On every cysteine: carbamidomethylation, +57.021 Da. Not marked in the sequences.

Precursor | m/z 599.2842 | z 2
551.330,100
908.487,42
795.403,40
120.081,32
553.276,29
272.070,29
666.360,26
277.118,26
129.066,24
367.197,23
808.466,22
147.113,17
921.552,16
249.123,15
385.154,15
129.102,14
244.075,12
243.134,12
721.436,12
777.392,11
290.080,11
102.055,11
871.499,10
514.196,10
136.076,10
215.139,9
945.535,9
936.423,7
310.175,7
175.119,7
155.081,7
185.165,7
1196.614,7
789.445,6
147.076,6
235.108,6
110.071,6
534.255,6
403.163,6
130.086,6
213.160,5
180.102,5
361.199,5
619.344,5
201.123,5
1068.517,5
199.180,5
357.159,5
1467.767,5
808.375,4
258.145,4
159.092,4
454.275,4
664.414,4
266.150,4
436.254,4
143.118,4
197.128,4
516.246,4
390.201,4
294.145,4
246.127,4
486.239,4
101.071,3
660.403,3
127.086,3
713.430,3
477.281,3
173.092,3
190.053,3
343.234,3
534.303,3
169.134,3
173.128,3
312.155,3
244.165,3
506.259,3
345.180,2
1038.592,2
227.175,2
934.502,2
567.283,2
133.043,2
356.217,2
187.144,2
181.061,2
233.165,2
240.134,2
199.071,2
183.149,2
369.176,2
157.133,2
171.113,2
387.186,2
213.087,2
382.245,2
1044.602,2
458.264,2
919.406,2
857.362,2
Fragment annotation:
* 147.113 = y1
* 310.175 = y2
* 367.197 = y3
* 553.276 = y4
* 666.360 = y5
* 795.403 = y6
* 908.487 = y7
* 1068.517 = y8
* 290.080 = b2
* 403.163 = b3
* 129.102 = y1-H2O
* 130.086 = y1-NH3
* 777.392 = y6-H2O
* 272.070 = b2-H2O
* 385.154 = b3-H2O
* 514.196 = b4-H2O
* 102.055 = a1
* 356.217 = int(LEL)
* 516.246 = int(CLEL)
* 133.043 = immonium C(cam)
* 136.076 = immonium Y
* 159.092 = immonium W
Hits:
1. ECLELWGYK | 0.99
PTMs: only the fixed ones | Molecular formula: C55H80N12O16S | Explained intensity: 37% | Bond coverage: 8 of 8 | Measured neutral mass: 1196.554 Da

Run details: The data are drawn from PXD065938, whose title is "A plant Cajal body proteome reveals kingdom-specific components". This one is from Nicotiana benthamiana. Conditions of this sample: material: leaf nuclear fractions and isolated Cajal bodies; extract: fluorescence-activated sorted nuclei and particles, crosslink reversed; method: label-free, Orbitrap Exploris 480, top20 HCD; pooled peak list. Digestion: trypsin. Where isotope peaks gave a fragment's charge, it was converted to its singly charged m/z.